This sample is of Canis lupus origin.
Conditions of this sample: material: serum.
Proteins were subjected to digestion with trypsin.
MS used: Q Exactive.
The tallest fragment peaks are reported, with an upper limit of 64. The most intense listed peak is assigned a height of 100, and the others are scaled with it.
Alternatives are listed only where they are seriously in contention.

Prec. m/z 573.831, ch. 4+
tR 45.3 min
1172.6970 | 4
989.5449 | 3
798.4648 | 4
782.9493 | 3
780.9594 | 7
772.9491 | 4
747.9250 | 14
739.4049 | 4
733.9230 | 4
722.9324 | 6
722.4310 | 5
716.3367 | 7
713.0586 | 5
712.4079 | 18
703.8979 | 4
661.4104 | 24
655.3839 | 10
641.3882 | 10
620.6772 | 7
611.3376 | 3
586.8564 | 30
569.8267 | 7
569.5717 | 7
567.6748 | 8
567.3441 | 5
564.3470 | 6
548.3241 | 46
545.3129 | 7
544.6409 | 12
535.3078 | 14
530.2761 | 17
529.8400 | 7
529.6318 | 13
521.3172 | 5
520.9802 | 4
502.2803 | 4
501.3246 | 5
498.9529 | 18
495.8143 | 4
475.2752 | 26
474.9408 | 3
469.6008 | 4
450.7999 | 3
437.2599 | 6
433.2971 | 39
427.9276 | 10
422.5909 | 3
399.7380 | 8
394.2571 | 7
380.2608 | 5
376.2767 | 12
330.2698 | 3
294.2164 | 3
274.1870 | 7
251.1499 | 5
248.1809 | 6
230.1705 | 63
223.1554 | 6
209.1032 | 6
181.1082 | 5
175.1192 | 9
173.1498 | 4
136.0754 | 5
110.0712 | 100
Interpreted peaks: 376.2767 = y1, 433.2971 = y2, 548.3241 = y3, 661.4104 = y4, 798.4648 = y5, 399.7380 = y5++, 294.2164 = b1++, 394.2571 = b3++, 450.7999 = b4++, 501.3246 = b5++, 529.8400 = b6++, 1172.6970 = b7, 586.8564 = b7++, 655.3839 = b8++, 437.2599 = b8+++, 712.4079 = b9++, 475.2752 = b9+++, 747.9250 = b10++, 498.9529 = b10+++, 544.6409 = b11+++, 620.6772 = b13+++, 521.3172 = b6-NH3++, 703.8979 = b9-NH3++, 569.5717 = precursor-NH3++++, 181.1082 = internal AH-CO, 209.1032 = internal AH, 223.1554 = internal HL-CO, 251.1499 = internal HL, 110.0712 = imm. H, 230.1705 = whole tag, 569.8267 = precursor-NH3++++ M+1
ID: [+229.1629]-K[+229.1629]AEITGNHNAHLN[+0.9840]GK[+229.1629] (99%)
Modifications: a TMT 6/10/11-plex tag on the N-terminus, a TMT 6/10/11-plex tag on K1, deamidation on N13 and a TMT 6/10/11-plex tag on K15
Calculated monoisotopic mass: 2291.2955 Da
Intensity explained: 72%
Bonds covered: 13 of 14
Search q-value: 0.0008
Taxon: Canis lupus
Observed mass: 2291.295 Da